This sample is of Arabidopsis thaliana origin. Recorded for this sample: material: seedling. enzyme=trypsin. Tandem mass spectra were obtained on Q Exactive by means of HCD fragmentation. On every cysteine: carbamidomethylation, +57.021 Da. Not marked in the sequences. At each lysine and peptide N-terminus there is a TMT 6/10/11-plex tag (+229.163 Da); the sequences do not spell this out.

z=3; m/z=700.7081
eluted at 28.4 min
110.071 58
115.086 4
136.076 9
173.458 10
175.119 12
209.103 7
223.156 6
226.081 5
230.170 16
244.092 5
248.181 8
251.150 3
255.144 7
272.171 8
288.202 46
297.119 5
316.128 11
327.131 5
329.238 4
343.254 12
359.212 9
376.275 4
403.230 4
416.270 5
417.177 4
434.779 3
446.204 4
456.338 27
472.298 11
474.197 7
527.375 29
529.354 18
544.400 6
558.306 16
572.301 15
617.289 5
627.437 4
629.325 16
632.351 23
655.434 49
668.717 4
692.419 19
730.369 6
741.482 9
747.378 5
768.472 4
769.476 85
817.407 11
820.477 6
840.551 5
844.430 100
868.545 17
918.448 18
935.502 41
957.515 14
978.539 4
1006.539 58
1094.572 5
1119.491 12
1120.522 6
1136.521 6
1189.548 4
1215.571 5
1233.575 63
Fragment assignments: 175.12 -> y1+ | 272.17 -> y2+ | 632.35 -> y5+ | 747.38 -> y6+ | 844.43 -> y7+ | 957.52 -> y8+ | 1094.57 -> y9+ | 329.24 -> b1+ | 416.27 -> b2+ | 529.35 -> b3+ | 692.42 -> b4+ | 820.48 -> b5+ | 935.50 -> b6+ | 1006.54 -> b7+ | 572.30 -> b8++ | 255.14 -> y2-NH3+ | 978.54 -> a7+ | 209.10 -> AH internal | 223.16 -> HI-CO internal | 244.09 -> QD internal | 251.15 -> HI internal | 327.13 -> PDN internal | 474.20 -> PDNF internal | 110.07 -> H immonium | 136.08 -> Y immonium | 230.17 -> intact tag
Candidate: VSLYQDAHIPDNFVPR
P(correct): 99%
Other possibilities: none found
Modifications: only the fixed ones; Elemental formula: C93[13C]4H147N24[15N]O27; Mass error: +1.0 ppm; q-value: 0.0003; Order taken from the database: N12-V14